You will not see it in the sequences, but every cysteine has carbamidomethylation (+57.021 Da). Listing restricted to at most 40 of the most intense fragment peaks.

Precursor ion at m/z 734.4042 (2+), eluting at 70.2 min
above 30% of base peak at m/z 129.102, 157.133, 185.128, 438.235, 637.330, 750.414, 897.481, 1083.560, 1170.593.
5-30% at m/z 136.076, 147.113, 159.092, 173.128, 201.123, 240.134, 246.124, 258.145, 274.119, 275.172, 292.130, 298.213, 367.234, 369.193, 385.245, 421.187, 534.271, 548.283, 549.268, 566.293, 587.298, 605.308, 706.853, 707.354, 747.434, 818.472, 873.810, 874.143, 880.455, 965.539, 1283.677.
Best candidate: ALLSWFLAQYQK [0.99]
Mods: none
Molecular formula: C72H106N16O17
Theoretical neutral mass: 1466.7922 Da
Cleavages seen: 10 of 11
Source protein: DNA polymerase alpha catalytic subunit (PolA1, P26019)
Residues: 642-653
Species: Drosophila melanogaster
Neutral mass: 1466.794 Da
Residues whose order the peaks leave open: A1-L2
Explained peaks:
| m/z | ion |
|---|---|
| 147.113 | y1 |
| 275.172 | y2 |
| 438.235 | y3 |
| 566.293 | y4 |
| 637.330 | y5 |
| 750.414 | y6 |
| 897.481 | y7 |
| 1083.560 | y8 |
| 1170.593 | y9 |
| 1283.677 | y10 |
| 185.128 | b2 |
| 298.213 | b3 |
| 385.245 | b4 |
| 129.102 | y1-H2O |
| 258.145 | y2-NH3 |
| 548.283 | y4-H2O |
| 549.268 | y4-NH3 |
| 880.455 | y7-NH3 |
| 367.234 | b4-H2O |
| 157.133 | a2 |
| 173.128 | internal-LS-CO |
| 201.123 | internal-LS |
| 246.124 | internal-SW-CO |
| 274.119 | internal-SW |
| 292.130 | internal-QY |
| 421.187 | internal-SWF |
| 534.271 | internal-LSWF |
| 136.076 | imm. Y |
| 159.092 | imm. W |

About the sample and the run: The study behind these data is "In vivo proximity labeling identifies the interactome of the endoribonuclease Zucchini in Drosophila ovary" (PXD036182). The origin of the sample is Drosophila melanogaster. Conditions of this sample: material: ovary; genotype: transgenic Zucchini-TurboID; treatment: bait: Zucchini-TurboID; extract: streptavidin-enriched biotinylated peptides. Digested with trypsin. Instrument: Orbitrap Eclipse (fragmentation by HCD).